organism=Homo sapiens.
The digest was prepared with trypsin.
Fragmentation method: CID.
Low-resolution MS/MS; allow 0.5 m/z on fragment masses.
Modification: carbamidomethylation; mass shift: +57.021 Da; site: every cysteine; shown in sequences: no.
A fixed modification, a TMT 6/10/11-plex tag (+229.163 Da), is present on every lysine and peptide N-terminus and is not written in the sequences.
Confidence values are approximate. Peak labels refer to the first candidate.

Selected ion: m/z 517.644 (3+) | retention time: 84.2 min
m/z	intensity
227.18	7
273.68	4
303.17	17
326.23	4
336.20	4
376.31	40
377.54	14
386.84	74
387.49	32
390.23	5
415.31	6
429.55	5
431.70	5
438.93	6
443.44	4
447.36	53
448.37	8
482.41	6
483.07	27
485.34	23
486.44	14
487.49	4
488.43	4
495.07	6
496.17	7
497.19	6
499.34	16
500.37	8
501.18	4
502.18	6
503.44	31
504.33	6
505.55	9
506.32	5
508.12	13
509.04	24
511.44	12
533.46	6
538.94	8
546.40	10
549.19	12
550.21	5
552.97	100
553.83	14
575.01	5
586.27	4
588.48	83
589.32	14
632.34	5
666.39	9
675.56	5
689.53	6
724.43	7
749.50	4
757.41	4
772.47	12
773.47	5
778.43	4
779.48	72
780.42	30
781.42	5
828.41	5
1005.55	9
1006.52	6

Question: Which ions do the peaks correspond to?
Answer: y1 +K 376.31, y2 +A 447.36, y3 +V 546.40, y3++ 273.68, y4 +E 675.56, y5 +P 772.47, y5++ 386.84, y6++ +L 443.44, b4 666.39, b5 +L 779.48, b5++ 390.23, b6++ +P 438.93, b7 +E 1005.55, b7++ 503.44, b8++ +V 552.97, b9++ +A 588.48, b3-H2O 485.34, a1 303.17, y2 isotope 448.37, y5 isotope 773.47, b5 isotope 780.42, b7 isotope 1006.52

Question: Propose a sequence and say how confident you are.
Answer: TATYLPEVAK - 99%

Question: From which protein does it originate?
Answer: Nuclear protein AMMECR1 (AMMECR1, Q9Y4X0), residues 252 to 261; it is shared, with other genes numbering 1.